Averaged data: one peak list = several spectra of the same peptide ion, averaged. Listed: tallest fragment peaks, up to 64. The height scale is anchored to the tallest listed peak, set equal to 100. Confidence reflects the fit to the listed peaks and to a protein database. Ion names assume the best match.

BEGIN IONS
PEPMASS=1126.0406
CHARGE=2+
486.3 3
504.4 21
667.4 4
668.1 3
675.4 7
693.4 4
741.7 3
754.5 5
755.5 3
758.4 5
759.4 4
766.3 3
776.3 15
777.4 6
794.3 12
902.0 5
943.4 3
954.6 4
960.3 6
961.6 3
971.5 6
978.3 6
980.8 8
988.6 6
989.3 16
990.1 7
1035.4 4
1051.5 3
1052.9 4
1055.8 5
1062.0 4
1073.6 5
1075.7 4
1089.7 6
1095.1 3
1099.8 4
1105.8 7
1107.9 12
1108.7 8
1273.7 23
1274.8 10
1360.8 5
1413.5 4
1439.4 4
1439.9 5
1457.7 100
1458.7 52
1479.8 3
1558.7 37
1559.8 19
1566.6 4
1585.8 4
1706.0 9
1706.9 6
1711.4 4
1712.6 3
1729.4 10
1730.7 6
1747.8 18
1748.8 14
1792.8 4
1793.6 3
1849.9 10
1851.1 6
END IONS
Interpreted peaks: 504.4 [y4], 667.4 [y5], 754.5 [y6], 988.6 [y8], 1089.7 [y9], 1273.7 [y11], 1360.8 [y12], 1457.7 [y13], 1558.7 [y14], 1706.0 [y15], 1792.8 [y16], 1849.9 [y17], 989.3 [y18++], 693.4 [b6], 794.3 [b7], 978.3 [b9], 1075.7 [b10], 1747.8 [b16], 486.3 [y4-H2O], 971.5 [y8-NH3], 675.4 [b6-H2O], 776.3 [b7-H2O], 960.3 [b9-H2O], 961.6 [b9-NH3], 1479.8 [b14-H2O], 1566.6 [b15-H2O], 1730.7 [b16-NH3], 766.3 [a7], 755.5 [y6 iso1], 1274.8 [y11 iso1], 1458.7 [y13 iso1], 1559.8 [y14 iso1], 1706.9 [y15 iso1], 1748.8 [b16 iso1], 1851.1 [y17 iso1]
Potential peptides:
* C(cam)IQGSFTPSPSTSFSYPFLK - near certain
PTMs: carbamidomethylation on C1
Formula: C104H151N23O31S
Source protein: Uncharacterized ABC transporter ATP-binding protein C323.04 (SPAC323.04, Q9UT95)
Residues: 49-68
Order taken from the database: C1-I2, S13-F14, P17-K20

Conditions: Sample: Schizosaccharomyces pombe. The spectra were recorded with CID fragmentation. Expect fragment mass errors of up to 0.5 m/z.